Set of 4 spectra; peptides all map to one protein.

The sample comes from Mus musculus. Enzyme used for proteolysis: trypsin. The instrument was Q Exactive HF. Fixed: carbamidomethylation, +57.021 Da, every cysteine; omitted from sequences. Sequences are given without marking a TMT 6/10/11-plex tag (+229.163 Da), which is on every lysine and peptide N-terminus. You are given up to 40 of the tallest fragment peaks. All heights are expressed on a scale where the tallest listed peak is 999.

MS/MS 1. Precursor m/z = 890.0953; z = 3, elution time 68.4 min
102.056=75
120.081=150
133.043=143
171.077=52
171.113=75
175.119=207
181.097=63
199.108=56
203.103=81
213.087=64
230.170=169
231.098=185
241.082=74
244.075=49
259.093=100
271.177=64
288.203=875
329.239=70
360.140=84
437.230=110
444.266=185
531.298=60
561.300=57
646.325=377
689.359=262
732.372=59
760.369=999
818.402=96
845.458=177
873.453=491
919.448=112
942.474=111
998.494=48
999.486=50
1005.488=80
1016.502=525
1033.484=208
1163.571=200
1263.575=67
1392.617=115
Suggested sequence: VDSDNLCTEEIFPTEGAGTDLR
Match probability: 0.99
Could also be: nothing close
Fragment matches:
175.119: y(1)
288.203: y(2)
561.300: y(5)
689.359: y(7)
818.402: y(8)
919.448: y(9)
1016.502: y(10)
1163.571: y(11)
329.239: b(1)
444.266: b(2)
531.298: b(3)
646.325: b(4)
760.369: b(5)
873.453: b(6)
1033.484: b(7)
1263.575: b(9)
1392.617: b(10)
271.177: y(2)-NH3
998.494: y(10)-H2O
732.372: a(5)
845.458: a(6)
1005.488: a(7)
171.113: internal PT-CO
181.097: internal PT-H2O
199.108: internal PT
203.103: internal TE-CO
213.087: internal TE-H2O
231.098: internal TE
241.082: internal EE-H2O
259.093: internal EE
360.140: internal TEE
102.056: immonium E
120.081: immonium F
133.043: immonium C(cam)
230.170: cleaved tag

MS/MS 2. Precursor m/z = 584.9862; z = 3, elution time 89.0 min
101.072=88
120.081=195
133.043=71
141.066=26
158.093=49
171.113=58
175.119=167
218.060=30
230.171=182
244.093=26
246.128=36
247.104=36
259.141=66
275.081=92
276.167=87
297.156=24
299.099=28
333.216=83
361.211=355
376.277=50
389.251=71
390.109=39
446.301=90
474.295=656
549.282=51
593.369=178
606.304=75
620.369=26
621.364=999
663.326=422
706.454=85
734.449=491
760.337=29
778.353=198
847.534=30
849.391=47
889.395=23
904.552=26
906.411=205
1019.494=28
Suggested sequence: MLFLLGADGGCITR
Match probability: 0.99
Could also be: nothing close
Fragment matches:
175.119: y(1)
276.167: y(2)
389.251: y(3)
549.282: y(4)
606.304: y(5)
663.326: y(6)
778.353: y(7)
849.391: y(8)
906.411: y(9)
1019.494: y(10)
361.211: b(1)
474.295: b(2)
621.364: b(3)
734.449: b(4)
847.534: b(5)
904.552: b(6)
158.093: y(1)-NH3
259.141: y(2)-NH3
760.337: y(7)-H2O
333.216: a(1)
446.301: a(2)
593.369: a(3)
706.454: a(4)
171.113: internal LG
218.060: internal GC
244.093: internal GAD
275.081: internal GGC
390.109: internal DGGC
120.081: immonium F
133.043: immonium C(cam)
230.171: cleaved tag

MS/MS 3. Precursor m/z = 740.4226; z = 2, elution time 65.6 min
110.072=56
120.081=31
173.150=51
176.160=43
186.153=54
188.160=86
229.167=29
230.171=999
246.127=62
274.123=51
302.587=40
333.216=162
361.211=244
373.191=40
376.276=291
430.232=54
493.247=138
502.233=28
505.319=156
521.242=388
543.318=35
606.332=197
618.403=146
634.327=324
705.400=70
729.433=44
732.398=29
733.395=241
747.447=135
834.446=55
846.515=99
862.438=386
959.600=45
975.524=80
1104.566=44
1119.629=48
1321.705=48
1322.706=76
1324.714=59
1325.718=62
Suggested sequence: MCLVEIEK
Match probability: 0.99
Could also be: nothing close
Fragment matches:
376.276: y(1)
505.319: y(2)
618.403: y(3)
747.447: y(4)
846.515: y(5)
959.600: y(6)
1119.629: y(7)
361.211: b(1)
521.242: b(2)
634.327: b(3)
733.395: b(4)
862.438: b(5)
975.524: b(6)
1104.566: b(7)
729.433: y(4)-H2O
333.216: a(1)
493.247: a(2)
606.332: a(3)
705.400: a(4)
834.446: a(5)
246.127: internal CL-CO
274.123: internal CL
373.191: internal CLV
502.233: internal CLVE
230.171: cleaved tag

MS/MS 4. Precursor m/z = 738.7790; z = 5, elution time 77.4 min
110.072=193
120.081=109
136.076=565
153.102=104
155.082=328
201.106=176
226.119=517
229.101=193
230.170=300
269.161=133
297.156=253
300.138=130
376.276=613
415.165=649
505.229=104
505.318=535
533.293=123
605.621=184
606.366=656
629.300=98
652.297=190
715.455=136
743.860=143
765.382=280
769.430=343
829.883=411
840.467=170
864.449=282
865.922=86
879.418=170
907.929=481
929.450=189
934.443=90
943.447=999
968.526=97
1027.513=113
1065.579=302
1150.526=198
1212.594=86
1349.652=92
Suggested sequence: DCFIVYQGHHGDVGAPMADVILPGAAYTEK
Match probability: 0.99
Could also be: nothing close
Fragment matches:
376.276: y(1)
505.318: y(2)
606.366: y(3)
769.430: y(4)
840.467: y(5)
968.526: y(7)
1065.579: y(8)
533.293: y(8)^2+
505.229: b(2)
652.297: b(3)
765.382: b(4)
864.449: b(5)
1027.513: b(6)
1212.594: b(8)
1349.652: b(9)
743.860: b(10)^2+
829.883: b(12)^2+
879.418: b(13)^2+
907.929: b(14)^2+
605.621: b(14)^3+
943.447: b(15)^2+
629.300: b(15)^3+
1150.526: b(19)^2+
934.443: b(15)-H2O^2+
155.082: internal PG
201.106: internal PM-CO
226.119: internal GAP
229.101: internal PM
297.156: internal PGAA
300.138: internal APM
415.165: internal PMAD
110.072: immonium H
120.081: immonium F
136.076: immonium Y
230.170: cleaved tag

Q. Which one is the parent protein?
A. NADH-ubiquinone oxidoreductase 75 kDa subunit, mitochondrial (Ndufs1, Q91VD9).

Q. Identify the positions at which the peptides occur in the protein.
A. MCLVEIEK (77-84), VDSDNLCTEEIFPTEGAGTDLR (361-382), MLFLLGADGGCITR (544-557), DCFIVYQGHHGDVGAPMADVILPGAAYTEK (563-592).

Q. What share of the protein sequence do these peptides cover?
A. 10% of the sequence (74 out of 727 residues).